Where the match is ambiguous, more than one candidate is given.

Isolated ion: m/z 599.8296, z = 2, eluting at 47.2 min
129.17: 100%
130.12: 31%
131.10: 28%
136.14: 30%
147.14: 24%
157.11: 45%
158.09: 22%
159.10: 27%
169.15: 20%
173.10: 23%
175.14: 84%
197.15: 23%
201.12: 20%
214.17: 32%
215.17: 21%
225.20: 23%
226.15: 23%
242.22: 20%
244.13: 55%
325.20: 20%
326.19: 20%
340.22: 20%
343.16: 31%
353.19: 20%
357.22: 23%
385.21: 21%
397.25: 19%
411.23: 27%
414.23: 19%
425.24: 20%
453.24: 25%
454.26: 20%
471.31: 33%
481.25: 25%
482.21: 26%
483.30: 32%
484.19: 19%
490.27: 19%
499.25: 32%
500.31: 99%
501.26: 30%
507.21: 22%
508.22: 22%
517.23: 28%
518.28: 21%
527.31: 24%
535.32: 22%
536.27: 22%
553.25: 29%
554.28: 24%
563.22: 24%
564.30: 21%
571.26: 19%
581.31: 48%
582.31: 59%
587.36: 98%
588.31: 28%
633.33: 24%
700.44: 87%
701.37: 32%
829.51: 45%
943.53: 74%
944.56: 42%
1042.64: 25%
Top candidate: GVVNELSPLDR - 0.99
PTMs: none
Calculated mass: 1197.6354 Da
Error: +7.7 ppm
Share of listed intensity explained: 45%
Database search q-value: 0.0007
Protein: Uncharacterized protein (Tb11.02.1110, Q386E8)
Location: 171-181
Protein's organism: Trypanosoma brucei
Peaks accounted for: [(129.17, "a2"), (157.11, "b2"), (175.14, "y1"), (353.19, "b4-NH3"), (385.21, "y3-H2O"), (481.25, "b5-H2O"), (482.21, "b5-NH3 or y4-H2O"), (483.30, "y4-NH3"), (499.25, "b5"), (500.31, "y4"), (501.26, "y4 iso1"), (587.36, "y5"), (588.31, "y5 iso1"), (700.44, "y6"), (701.37, "y6 iso1"), (829.51, "y7"), (943.53, "y8"), (944.56, "y8 iso1"), (1042.64, "y9")]

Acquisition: Sample source (organism): Trypanosoma brucei. Experimental condition: strain: procyclic form 29-13; material: mitochondrial extract; extract: streptavidin pulldown of biotinylated proteins; genotype: RESC6-TurboID, RESC14 RNAi. Proteolysis was carried out with trypsin. Fragmentation by HCD; spectra measured on Orbitrap Fusion Lumos. Expect fragment mass errors of up to 0.5 m/z.